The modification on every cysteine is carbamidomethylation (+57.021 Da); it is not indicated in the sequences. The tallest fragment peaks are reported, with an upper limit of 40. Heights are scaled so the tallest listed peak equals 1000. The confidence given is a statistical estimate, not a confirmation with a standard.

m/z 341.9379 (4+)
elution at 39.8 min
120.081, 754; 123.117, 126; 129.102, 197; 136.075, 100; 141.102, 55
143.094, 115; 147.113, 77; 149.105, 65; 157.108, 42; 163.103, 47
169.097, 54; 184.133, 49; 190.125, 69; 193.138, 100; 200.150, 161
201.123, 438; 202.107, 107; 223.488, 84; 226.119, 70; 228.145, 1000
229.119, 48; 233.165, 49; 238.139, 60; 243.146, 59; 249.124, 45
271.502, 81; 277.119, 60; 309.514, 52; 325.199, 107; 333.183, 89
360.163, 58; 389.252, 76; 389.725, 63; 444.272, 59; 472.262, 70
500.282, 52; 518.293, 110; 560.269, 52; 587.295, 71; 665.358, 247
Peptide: RAPFDLFENKK
Posterior probability: 0.99
Modifications: none
Formula: C63H97N17O17
Calculated monoisotopic mass: 1363.7248 Da
Precursor error: -1.7 ppm
Share of listed intensity explained: 76%
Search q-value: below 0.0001
Neutral mass: 1363.722 Da
Matched peaks: 228.145 b2; 120.081 F immonium; 201.123 int DL-CO; 665.358 y5; 129.102 y1-H2O; 200.150 a2; 518.293 y4; 325.199 b3; 333.183 y5++; 147.113 y1; 389.252 y3; 587.295 b5; 472.262 b4; 389.725 y6++; 277.119 int FE; 243.146 int NK; 444.272 a4; 141.102 int AP-CO; 169.097 int AP; 500.282 y4-H2O; 229.119 int DL; 163.103 b3++; 249.124 int FE-CO

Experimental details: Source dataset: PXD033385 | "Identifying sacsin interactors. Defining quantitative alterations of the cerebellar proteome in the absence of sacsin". Species in the dataset: Homo sapiens and Mus musculus. Sample details: strain: C57BL/6; material: cerebellum; genotype: Sacs knockout; extract: whole tissue lysate (8 M urea); method: Orbitrap Exploris 480. Enzyme used for proteolysis: trypsin. The data were collected using HCD fragmentation.